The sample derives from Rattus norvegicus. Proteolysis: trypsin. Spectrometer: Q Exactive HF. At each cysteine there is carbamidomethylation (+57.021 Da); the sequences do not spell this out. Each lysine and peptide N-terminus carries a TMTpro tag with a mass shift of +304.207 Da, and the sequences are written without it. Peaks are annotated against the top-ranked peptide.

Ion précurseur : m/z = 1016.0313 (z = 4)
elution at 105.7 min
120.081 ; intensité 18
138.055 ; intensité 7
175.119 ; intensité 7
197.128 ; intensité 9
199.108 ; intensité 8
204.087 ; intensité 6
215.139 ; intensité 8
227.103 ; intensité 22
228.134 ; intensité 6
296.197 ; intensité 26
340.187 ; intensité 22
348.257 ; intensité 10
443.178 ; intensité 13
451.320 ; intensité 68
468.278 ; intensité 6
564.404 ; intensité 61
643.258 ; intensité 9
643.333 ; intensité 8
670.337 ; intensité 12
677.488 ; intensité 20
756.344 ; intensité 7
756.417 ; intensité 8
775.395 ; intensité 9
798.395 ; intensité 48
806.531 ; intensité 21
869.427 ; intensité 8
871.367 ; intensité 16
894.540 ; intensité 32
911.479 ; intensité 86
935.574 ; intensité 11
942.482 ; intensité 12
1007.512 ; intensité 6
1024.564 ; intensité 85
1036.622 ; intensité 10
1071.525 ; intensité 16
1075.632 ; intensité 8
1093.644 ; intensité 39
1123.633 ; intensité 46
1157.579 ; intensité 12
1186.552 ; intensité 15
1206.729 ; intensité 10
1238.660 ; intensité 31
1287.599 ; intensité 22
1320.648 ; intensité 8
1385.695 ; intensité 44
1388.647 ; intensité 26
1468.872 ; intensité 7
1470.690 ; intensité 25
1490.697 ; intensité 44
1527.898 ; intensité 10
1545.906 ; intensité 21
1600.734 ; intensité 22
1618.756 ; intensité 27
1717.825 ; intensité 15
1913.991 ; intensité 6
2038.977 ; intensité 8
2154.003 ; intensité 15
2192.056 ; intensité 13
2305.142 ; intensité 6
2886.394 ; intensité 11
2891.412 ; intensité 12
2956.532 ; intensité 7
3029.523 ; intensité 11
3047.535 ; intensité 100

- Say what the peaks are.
  451.320,y1 +K
564.404,y2 +I
677.488,y3 +I
806.531,y4 +E
935.574,y5 +E
1036.622,y6 +T
1093.644,y7 +G
1206.729,y8 +I
1545.906,y11 +PEL
468.278,b1 +Y
670.337,b3 +SD
798.395,b4 +Q
911.479,b5 +L
1024.564,b6 +I
1123.633,b7 +V
1238.660,b8 +D
1385.695,b9 +M[Oxidation]
1075.632,y7-H2O
1527.898,y11-H2O
2192.056,b17-CH4SO
2305.142,b18-CH4SO
199.108,PT internal
227.103,PE internal
340.187,PEL internal
443.178,PTED internal
643.258,PTEDAE internal
120.081,immonium F

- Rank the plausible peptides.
  - YSDQLIVDM[Oxidation]PTEDAELDLFPELIGTEEIIK (secure)